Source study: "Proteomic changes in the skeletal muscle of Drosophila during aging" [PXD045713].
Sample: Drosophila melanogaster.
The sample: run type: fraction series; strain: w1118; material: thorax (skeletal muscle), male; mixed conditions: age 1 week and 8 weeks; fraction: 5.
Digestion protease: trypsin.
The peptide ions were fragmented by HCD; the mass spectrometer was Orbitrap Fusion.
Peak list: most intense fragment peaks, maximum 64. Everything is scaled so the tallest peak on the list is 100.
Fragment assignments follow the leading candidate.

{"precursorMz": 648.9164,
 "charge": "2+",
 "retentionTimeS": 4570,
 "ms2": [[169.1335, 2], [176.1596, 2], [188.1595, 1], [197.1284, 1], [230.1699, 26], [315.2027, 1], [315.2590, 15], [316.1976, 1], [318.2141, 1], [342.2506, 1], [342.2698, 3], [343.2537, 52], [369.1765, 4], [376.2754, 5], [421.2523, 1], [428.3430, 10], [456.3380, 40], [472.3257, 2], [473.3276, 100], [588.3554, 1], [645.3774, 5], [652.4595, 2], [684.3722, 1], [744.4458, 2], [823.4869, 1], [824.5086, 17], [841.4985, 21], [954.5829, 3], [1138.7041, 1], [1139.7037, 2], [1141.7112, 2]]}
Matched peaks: y(1) (376.28) | y(2) (473.33) | y(3) (588.36) | y(4) (645.38) | y(5) (744.45) | y(6) (841.50) | y(6)(2+) (421.25) | y(7) (954.58) | b(1) (343.25) | b(2) (456.34) | b(4) (652.46) | b(6) (824.51) | y(6)-18 (823.49) | a(1) (315.26) | a(2) (428.34) | internal PV-28 (169.13) | internal PV (197.13) | internal PVGD (369.18) | whole tag (230.17)
Interpretation: [TMT6plex]-LIPVGDPK[TMT6plex] (99%)
Modifications: a TMT 6/10/11-plex tag on the N-terminus and a TMT 6/10/11-plex tag on K8 | Monoisotopic mass: 1295.8219 Da | Mass error: -2.8 ppm | Bonds covered: 7 of 7 | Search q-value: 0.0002 | Measured neutral mass: 1295.818 Da